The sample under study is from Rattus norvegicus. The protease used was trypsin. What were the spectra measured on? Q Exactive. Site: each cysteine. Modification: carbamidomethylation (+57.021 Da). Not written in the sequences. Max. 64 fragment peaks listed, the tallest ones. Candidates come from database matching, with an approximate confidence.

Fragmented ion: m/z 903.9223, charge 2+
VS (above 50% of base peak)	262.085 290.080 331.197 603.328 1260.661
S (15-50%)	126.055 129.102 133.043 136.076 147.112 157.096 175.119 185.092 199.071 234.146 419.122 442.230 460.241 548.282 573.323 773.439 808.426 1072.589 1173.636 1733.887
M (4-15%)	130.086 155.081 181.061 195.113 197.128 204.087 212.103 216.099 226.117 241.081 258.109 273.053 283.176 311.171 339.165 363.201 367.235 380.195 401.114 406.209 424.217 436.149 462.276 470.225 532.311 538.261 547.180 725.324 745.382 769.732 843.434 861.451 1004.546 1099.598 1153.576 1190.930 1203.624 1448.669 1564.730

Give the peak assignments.
- 147.112: y1 +K
- 234.146: y2 +S
- 331.197: y3 +P
- 460.241: y4 +E
- 573.323: y5 +I
- 773.439: y7 +SI
- 1072.589: y10 +DAI
- 1173.636: y11 +T
- 1260.661: y12 +S
- 290.080: b2 +CE
- 419.122: b3 +E
- 547.180: b4 +Q
- 129.102: y1-H2O
- 130.086: y1-NH3
- 442.230: y4-H2O
- 401.114: b3-H2O
- 133.043: a1
- 262.085: a2
- 157.096: internal PS-CO
- 185.092: internal PS
- 216.099: internal QS
- 258.109: internal EQ

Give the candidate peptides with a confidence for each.
CEEQSTDAISIIEPSK
Match confidence: confident